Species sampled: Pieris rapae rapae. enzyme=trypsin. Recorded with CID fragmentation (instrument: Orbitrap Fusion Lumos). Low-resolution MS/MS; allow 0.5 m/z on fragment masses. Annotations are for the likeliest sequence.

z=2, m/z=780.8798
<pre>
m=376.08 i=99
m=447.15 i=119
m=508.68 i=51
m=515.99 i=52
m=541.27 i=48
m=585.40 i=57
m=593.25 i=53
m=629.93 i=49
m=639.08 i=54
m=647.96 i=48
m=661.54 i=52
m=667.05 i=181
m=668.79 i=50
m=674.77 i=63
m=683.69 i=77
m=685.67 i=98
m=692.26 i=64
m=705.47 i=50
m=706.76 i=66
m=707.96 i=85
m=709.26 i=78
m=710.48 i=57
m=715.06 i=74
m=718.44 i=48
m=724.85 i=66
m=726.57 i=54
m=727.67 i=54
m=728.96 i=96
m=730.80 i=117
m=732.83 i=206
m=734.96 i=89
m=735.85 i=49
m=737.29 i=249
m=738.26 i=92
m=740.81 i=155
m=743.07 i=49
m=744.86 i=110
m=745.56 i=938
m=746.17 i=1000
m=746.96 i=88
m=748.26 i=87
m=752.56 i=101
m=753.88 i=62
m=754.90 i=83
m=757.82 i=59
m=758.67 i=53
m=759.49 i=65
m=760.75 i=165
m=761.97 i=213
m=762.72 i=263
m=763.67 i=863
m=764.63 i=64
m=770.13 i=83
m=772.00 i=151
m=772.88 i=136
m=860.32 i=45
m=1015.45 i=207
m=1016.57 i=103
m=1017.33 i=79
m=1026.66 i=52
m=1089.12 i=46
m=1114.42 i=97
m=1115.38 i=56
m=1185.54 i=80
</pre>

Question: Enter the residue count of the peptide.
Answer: The peptide has 13 residues.

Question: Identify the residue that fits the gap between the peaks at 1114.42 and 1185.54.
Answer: gap=71.12; residue=alanine (A); residue mass=71.04

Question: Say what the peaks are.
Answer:
376.08: b3
447.15: b4
541.27: y4
593.25: y10^2
667.05: y11^2
692.26: b6-17
709.26: b6
737.29: y6
738.26: y6 iso1
772.00: precursor-18^2
1015.45: y8
1016.57: y8 iso1
1114.42: y9
1115.38: y9 iso1
1185.54: y10

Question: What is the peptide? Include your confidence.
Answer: NNFAVYDPVTHQR (0.99)

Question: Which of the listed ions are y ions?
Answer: y4, y6, y8, y9, y10 and y11.

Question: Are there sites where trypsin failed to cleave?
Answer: There are none.

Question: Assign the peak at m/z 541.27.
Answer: The peak at m/z 541.27 belongs to y4, i.e. the last 4 residues (THQR), charge 1+.